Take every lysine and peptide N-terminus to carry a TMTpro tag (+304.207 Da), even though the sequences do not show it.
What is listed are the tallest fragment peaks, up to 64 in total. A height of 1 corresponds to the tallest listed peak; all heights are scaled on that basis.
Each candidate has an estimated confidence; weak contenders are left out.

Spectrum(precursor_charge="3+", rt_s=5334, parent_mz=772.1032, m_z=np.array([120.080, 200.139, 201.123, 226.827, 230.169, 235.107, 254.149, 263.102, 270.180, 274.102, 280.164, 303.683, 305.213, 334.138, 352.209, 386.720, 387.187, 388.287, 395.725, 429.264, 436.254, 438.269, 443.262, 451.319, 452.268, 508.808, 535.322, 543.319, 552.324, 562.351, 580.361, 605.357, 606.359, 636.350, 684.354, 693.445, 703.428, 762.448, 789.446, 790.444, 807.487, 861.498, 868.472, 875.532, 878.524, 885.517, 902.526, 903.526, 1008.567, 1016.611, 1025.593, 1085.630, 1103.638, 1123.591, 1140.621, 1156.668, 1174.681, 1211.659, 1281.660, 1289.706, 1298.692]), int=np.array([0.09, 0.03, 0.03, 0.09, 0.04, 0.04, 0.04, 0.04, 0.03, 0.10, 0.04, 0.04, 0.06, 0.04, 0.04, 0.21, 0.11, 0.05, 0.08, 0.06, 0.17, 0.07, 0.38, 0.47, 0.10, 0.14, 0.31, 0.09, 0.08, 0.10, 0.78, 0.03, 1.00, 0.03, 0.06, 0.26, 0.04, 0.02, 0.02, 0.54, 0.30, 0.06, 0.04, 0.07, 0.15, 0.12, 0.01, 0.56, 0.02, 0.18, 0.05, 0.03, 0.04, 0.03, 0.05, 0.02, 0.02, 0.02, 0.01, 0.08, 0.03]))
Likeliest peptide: MVAPSILSADFANLEK, probability 99%
Modified residues: only the fixed ones
Chemical formula: C92[13C]14H174N20[15N]4O30S
Mass error: -0.9 ppm
Intensity explained: 77%
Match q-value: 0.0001
Protein match: Ribulose-phosphate 3-epimerase (rpe, Q6MJL8)
Residues: 1-16
Observed mass: 2313.288 Da
Order not fixed by the main ion series: P4-S5
Peak labels:
451.319,y1
580.361,y2
693.445,y3
807.487,y4
878.524,y5
1025.593,y6
1140.621,y7
1211.659,y8
1298.692,y9
436.254,b1
535.322,b2
606.359,b3
790.444,b5
903.526,b6
1016.611,b7
1103.638,b8
1174.681,b9
1289.706,b10
562.351,y2-H2O
861.498,y5-NH3
1008.567,y6-NH3
1123.591,y7-NH3
1281.660,y9-NH3
885.517,b6-H2O
1085.630,b8-H2O
1156.668,b9-H2O
762.448,a5
875.532,a6
201.123,internal SI
235.107,internal DF-CO
263.102,internal DF
274.102,internal SAD
334.138,internal ADF
387.187,internal LSAD
120.080,imm F
305.213,intact tag

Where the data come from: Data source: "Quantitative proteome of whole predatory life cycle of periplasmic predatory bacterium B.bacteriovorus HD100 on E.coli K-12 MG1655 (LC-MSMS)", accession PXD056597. The sample comes from Bdellovibrio bacteriovorus HD100. Recorded for this sample: strain: HD100 and K-12 MG1655; material: cell pellet; genotype: wild type; medium: Ca/HEPES buffer. The proteins had been digested by trypsin. The experiment used Orbitrap Fusion Lumos as its mass spectrometer.